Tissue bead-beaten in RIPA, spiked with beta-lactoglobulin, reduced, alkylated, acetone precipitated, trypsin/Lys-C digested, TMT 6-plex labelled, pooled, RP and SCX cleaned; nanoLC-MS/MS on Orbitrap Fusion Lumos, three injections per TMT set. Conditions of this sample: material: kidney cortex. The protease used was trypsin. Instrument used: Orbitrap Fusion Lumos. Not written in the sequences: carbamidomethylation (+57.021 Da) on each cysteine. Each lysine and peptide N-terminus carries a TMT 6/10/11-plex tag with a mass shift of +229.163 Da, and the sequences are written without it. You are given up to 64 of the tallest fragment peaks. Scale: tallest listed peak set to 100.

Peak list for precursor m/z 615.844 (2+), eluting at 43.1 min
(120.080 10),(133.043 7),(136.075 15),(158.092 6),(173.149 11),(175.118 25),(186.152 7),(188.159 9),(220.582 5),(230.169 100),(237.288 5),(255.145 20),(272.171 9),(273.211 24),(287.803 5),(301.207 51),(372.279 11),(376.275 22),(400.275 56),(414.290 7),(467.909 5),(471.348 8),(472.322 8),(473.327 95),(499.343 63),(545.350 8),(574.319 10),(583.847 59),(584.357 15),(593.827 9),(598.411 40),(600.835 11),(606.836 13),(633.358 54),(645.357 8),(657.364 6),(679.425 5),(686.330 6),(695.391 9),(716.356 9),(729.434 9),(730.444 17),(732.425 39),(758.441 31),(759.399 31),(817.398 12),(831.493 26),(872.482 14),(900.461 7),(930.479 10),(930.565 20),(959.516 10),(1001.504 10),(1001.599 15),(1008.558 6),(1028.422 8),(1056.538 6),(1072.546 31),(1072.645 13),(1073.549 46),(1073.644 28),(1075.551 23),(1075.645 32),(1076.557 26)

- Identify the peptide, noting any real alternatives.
  ALCANLSPR
Probability correct: 0.99

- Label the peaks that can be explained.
  imm C(cam) (133.043), y1-NH3 (158.092), y1 (175.118), whole tag (230.169), y2-NH3 (255.145), y2 (272.171), a1 (273.211), b1 (301.207), b2 (414.290), b3 (574.319), precursor-H2O++ (606.836), b4 (645.357), y6 (657.364), b5 (759.399), y7 (817.398), b6 (872.482), y8 (930.479), b7 (959.516)

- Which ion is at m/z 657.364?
  m/z 657.364 is assigned as y6, that is, the last 6 residues (ANLSPR), charge 1+.